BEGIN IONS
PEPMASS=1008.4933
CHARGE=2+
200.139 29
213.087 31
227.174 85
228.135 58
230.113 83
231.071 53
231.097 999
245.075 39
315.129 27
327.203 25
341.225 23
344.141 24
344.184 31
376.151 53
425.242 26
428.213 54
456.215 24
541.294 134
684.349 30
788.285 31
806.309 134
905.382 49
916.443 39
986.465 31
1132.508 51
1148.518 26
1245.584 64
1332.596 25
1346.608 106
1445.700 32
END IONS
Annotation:
231.097,y2
541.294,b5
1346.608,b12
227.174,b2
228.135,internal-LN
428.213,internal-IENA
376.151,internal-PYD
245.075,internal-ED
916.443,b8
1445.700,b13
344.184,y3
986.465,b9-NH3
213.087,y2-H2O
200.139,internal-LN-CO
315.129,internal-ENA
327.203,internal-VLN
Leading candidate: IIENAPYDSVEDVLNIPD - 90%
Modifications: none; Mass error: -0.7 ppm; Explained intensity: 73%; Backbone bonds with an ion: 7 of 17; Precursor neutral mass: 2014.972 Da; Order taken from the database: E3-A5, P6-D8, S9-D12, L14-N15, P17-D18

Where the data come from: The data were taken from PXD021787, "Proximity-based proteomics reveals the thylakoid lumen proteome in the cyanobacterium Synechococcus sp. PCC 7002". Species listed for the study: Synechococcus sp. and Picosynechococcus sp. PCC 7002. Conditions of this sample: strain: PCC 7002; material: cells; medium: A+ medium, 37 °C, continuous light; treatment: biotin-phenol 2.5 mM 30 min then H2O2 10 mM 1 min (APEX2 labelling); extract: streptavidin enrichment of biotinylated proteins, on-bead trypsin digest. Proteolytic enzyme: trypsin. Measurements were performed with Q Exactive HF-X as the instrument. Processing: isotope clusters collapsed and converted to charge 1; other peaks left as measured.